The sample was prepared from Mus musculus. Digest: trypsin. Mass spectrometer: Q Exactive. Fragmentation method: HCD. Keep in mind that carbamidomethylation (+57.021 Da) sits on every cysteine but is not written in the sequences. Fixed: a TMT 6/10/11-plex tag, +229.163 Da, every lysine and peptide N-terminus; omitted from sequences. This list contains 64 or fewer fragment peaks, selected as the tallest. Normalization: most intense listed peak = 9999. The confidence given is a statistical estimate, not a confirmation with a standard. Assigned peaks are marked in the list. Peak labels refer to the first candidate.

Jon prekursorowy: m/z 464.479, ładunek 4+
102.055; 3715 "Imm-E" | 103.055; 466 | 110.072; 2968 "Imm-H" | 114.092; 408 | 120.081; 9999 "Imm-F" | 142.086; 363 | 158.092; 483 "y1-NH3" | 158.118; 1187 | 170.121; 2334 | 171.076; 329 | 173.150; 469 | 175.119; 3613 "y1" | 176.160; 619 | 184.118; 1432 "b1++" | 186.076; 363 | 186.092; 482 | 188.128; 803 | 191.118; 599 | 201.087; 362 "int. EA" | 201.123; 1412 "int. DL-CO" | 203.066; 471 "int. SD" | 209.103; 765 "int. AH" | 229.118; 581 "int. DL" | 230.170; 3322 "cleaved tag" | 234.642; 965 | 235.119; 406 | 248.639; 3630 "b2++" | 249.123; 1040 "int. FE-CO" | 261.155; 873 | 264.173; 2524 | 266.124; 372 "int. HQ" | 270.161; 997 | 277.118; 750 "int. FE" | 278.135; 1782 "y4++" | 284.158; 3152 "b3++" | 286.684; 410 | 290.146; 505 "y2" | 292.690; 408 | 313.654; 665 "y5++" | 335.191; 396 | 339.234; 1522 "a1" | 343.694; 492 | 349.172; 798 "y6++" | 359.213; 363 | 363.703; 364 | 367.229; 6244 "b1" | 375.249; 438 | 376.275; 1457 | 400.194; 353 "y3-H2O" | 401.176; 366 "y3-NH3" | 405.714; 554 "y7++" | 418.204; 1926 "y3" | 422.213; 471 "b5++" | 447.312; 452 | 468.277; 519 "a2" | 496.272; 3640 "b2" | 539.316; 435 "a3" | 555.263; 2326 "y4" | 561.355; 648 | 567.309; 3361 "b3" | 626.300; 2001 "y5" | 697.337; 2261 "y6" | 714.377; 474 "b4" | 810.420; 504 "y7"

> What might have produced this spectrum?
HEAFESDLAAHQDR (prob. 0.99)

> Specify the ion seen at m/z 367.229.
That peak, m/z 367.229, is b1: the first residue (H), charge 1+.

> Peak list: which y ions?
y1, y2, y3, y4, y5, y6 and y7.

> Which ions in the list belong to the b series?
b1, b2, b3, b4 and b5.

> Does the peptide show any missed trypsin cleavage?
Count: 0.